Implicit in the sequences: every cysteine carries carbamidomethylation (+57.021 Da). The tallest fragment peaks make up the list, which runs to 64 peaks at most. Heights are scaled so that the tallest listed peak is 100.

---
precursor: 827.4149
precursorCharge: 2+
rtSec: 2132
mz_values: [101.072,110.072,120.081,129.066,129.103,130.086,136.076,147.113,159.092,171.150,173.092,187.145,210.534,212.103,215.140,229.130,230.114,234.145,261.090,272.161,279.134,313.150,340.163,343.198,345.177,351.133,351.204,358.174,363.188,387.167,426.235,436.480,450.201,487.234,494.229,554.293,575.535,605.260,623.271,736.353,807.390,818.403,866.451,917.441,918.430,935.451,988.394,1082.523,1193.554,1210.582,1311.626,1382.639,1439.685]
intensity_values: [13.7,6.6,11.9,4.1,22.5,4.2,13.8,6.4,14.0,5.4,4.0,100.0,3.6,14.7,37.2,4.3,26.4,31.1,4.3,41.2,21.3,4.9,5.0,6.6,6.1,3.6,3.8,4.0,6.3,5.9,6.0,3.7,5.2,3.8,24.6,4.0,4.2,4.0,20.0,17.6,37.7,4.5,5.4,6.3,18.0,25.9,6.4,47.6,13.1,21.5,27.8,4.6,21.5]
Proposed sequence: TLGATQFQALEMESK (99%)
PTMs: none
Monoisotopic mass: 1652.8080 Da
Protein: Polyprenal reductase (Srd5a3, Q9WUP4)
Position in protein: 114-128
Precursor neutral mass: 1652.815 Da
Order taken from the database: T1-L2
Assigned peaks: {"y(1)": 147.113, "y(2)": 234.145, "y(3)": 363.188, "y(4)": 494.229, "y(5)": 623.271, "y(6)": 736.353, "y(7)": 807.390, "y(8)": 935.451, "y(9)": 1082.523, "y(10)": 1210.582, "y(11)": 1311.626, "y(13)": 1439.685, "b(2)": 215.140, "b(3)": 272.161, "b(4)": 343.198, "y(1)-H2O": 129.103, "y(1)-NH3": 130.086, "y(3)-H2O": 345.177, "y(5)-H2O": 605.260, "y(8)-H2O": 917.441, "y(8)-NH3": 918.430, "y(10)-NH3": 1193.554, "b(5)-H2O": 426.235, "b(6)-H2O": 554.293, "a(2)": 187.145, "p-H2O 2+": 818.403, "int. GA": 129.066, "int. AT": 173.092, "int. TQ-H2O": 212.103, "int. TQ": 230.114, "int. EM": 261.090, "int. GATQ": 358.174, "imm(Q)": 101.072, "imm(F)": 120.081}

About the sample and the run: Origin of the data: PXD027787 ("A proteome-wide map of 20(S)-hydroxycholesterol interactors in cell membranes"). Species of origin: Mus musculus. Conditions of this sample: strain: NIH3T3; material: cell lysate; extract: biotinylated 20(S)-hydroxycholesterol probe pulldown. Enzyme used for proteolysis: trypsin. Ions fragmented via HCD.